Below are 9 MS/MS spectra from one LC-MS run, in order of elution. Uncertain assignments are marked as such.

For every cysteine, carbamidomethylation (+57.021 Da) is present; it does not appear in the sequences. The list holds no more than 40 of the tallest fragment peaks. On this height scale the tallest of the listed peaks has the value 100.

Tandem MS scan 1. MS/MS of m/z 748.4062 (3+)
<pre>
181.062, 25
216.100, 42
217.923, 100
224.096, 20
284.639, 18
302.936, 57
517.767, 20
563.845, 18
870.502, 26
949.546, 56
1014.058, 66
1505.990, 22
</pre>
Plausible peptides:
1) SQEGTQEVSVRPSVIQKLEK at M+1 [possible]
Precursor neutral mass: 2242.197 Da (M+1 peak)
Annotated peaks: b2 = 216.100, y15²⁺ = 870.502, y17²⁺ = 949.546, y18²⁺ = 1014.058

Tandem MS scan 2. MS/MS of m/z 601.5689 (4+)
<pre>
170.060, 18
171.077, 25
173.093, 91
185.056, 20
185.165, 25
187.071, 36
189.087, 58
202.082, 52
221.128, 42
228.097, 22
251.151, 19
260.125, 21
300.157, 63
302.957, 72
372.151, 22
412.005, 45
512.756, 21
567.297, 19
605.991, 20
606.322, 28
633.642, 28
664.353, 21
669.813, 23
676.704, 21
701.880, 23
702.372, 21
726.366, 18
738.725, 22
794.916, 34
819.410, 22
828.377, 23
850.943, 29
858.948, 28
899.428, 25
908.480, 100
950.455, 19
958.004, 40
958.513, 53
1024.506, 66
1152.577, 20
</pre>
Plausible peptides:
1) STGELVVQWHLKPVEQKAHES at M+1 [confident]
Modified residues: none | Precursor neutral mass: 2402.246 Da (M+1 peak) | Residues whose order the peaks leave open: S1-T2, G3-E4, H10-K12, P13-V14, E15-A18, H19-S21
Annotated peaks: b2-H2O = 171.077, b2 = 189.087, b3-H2O = 228.097, int(GEL) = 300.157, y3 = 372.151, y9²⁺ = 512.756, y15³⁺ = 605.991, y15³⁺+i = 606.322, y17³⁺ = 676.704, y12²⁺ = 701.880, y19³⁺ = 738.725, y13²⁺ = 794.916, y7 = 828.377, y14²⁺ = 858.948, y15²⁺ = 908.480, y16²⁺ = 958.004, y16²⁺+i = 958.513, y9 = 1024.506

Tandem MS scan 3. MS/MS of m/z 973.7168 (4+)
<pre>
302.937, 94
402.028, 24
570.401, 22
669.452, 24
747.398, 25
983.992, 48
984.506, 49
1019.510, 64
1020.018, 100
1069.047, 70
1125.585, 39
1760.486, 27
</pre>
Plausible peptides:
1) SEATQEQYTESEEQLVASEEQPSQDGKPDLPKRR at M+2 [possible]
Precursor neutral mass: 3890.838 Da (M+2 peak)
Annotated peaks: y5 = 669.452, y13²⁺ = 747.398, y17²⁺ = 983.992, y18²⁺ = 1019.510, y18²⁺+i = 1020.018, y19²⁺ = 1069.047, y20²⁺ = 1125.585

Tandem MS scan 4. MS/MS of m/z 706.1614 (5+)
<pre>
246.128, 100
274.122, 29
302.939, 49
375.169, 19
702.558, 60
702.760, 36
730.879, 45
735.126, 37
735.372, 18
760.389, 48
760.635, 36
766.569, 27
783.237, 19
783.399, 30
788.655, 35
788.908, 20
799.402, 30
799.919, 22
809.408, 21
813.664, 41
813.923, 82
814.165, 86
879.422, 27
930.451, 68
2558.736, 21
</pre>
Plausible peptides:
1) CLTLTPRPATEAELLTCHSAEYVGHLRATEK at M+2 [possible]
Precursor neutral mass: 3525.771 Da (M+2 peak)
Annotated peaks: a2 = 246.128, b2 = 274.122, b3 = 375.169, y13²⁺ = 730.879, y14²⁺ = 799.402, y15²⁺ = 879.422

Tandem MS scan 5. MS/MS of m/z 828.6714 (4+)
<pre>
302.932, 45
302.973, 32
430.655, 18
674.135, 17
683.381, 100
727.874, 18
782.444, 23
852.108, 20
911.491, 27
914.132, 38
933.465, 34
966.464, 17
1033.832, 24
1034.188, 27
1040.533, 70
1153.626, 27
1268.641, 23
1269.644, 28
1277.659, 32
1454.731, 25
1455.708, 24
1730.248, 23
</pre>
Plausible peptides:
1) VLSNTGWGQTQIKQDTVWDIEEVPRPEGK at M+1 [possible]
2) VLSNTGWGQ(+0.98)TQIKQDTVWDIEEVPRPEGK [unlikely]
3) VLSNTGWGQTQ(+0.98)IKQDTVWDIEEVPRPEGK [unlikely]
4) VLSNTGWGQTQIKQ(+0.98)DTVWDIEEVPRPEGK [unlikely]
Precursor neutral mass: 3310.656 Da (M+1 peak)
Annotated peaks (best match): y6 = 683.381, y12²⁺ = 727.874, y7 = 782.444, y8 = 911.491, y9 = 1040.533, y10 = 1153.626, y11 = 1268.641, y11+i = 1269.644, y12 = 1454.731

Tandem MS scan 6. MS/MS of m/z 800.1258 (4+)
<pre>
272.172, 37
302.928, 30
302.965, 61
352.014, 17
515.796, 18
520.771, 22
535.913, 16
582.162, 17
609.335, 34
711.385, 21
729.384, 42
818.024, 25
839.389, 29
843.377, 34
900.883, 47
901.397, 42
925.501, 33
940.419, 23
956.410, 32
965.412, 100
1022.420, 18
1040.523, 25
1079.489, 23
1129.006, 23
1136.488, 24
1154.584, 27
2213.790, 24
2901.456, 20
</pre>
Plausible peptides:
1) LSDRLGSPVDNLEDMDRDDLTDDSVFTR at M+1 [probable]
Modified residues: none | Precursor neutral mass: 3196.474 Da (M+1 peak) | Residues whose order the peaks leave open: L1-S7, P8-V9, M15-L20, S24-R28
Annotated peaks: b10²⁺ = 520.771, y5 = 609.335, b7-H2O = 711.385, b7 = 729.384, y7 = 839.389, y14²⁺ = 843.377, y15²⁺ = 900.883, b9 = 925.501, y8 = 940.419, y16-H2O²⁺ = 956.410, y16²⁺ = 965.412, b10 = 1040.523, b20²⁺ = 1129.006, y19²⁺ = 1136.488, b11 = 1154.584

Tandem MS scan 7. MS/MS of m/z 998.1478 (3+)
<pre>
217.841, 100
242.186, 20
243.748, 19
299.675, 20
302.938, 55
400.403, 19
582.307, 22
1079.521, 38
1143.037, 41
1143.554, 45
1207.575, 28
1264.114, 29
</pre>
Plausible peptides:
1) IGFFNQQYAEQLRMEETPTEYLQR at M+1 [possible]
2) IGFFNQQYAEQ(+0.98)LRMEETPTEYLQR [unlikely]
3) IGFFNQQYAEQLRMEETPTEYLQ(+0.98)R [unlikely]
Precursor neutral mass: 2991.422 Da (M+1 peak)
Annotated peaks (best match): y18²⁺ = 1143.037, y20²⁺ = 1264.114

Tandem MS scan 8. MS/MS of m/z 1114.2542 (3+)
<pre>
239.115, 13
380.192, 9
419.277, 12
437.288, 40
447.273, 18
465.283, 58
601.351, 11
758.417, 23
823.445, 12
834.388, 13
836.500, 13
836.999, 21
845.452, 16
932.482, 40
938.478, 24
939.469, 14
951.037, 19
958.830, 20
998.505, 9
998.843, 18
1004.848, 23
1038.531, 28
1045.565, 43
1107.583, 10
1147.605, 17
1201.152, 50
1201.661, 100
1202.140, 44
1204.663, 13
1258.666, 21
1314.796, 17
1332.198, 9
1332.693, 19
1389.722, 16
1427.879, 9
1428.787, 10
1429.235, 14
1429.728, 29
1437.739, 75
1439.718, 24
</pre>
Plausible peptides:
1) GIGLGNYHPATENPGTSSKRGLQISTTAAQIAK at M+2 [unlikely]
Precursor neutral mass: 3339.741 Da (M+2 peak)
Annotated peaks: y16²⁺ = 836.999, y19-NH3²⁺ = 951.037, prec-H2O³⁺ = 1107.583, y26²⁺ = 1332.693

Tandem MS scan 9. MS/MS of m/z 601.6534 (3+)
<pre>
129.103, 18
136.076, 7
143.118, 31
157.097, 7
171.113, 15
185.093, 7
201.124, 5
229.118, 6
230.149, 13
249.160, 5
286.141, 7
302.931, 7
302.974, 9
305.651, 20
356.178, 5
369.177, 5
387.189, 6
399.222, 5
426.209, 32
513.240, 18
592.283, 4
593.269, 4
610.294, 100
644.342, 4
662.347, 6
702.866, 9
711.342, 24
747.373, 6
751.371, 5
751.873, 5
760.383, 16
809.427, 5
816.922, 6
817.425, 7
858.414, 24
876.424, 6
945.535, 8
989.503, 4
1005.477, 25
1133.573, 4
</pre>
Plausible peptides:
1) GLIDGLTKFFTPSPD(-18.01)GR [probable]
Modified residues: dehydration on D15 | Precursor neutral mass: 1801.938 Da | Residues whose order the peaks leave open: G1-L2, G5-T7, P14-R17
Annotated peaks: a2 = 143.118, int(PS-CO) = 157.097, b2 = 171.113, int(PS) = 185.093, int(ID-CO) = 201.124, int(ID) = 229.118, int(TK) = 230.149, int(IDG) = 286.141, y6²⁺ = 305.651, y7²⁺ = 356.178, int(DGLT) = 387.189, b4 = 399.222, y4 = 426.209, y5 = 513.240, y6-H2O = 592.283, y6-NH3 = 593.269, y6 = 610.294, y13²⁺ = 702.866, y7 = 711.342, y14-H2O²⁺ = 751.371, y14-NH3²⁺ = 751.873, y14²⁺ = 760.383, y15²⁺ = 816.922, y15²⁺+i = 817.425, y8 = 858.414, b9 = 945.535, y9 = 1005.477, y10 = 1133.573

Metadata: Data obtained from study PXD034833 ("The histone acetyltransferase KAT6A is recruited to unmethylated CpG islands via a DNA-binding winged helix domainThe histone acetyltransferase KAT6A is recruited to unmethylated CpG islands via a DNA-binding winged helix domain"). Sample organism: Homo sapiens. The sample: strain: HEK293; material: cells; extract: FLAG immunoprecipitation. Digestion was done with trypsin. Measured on Q Exactive HF (HCD).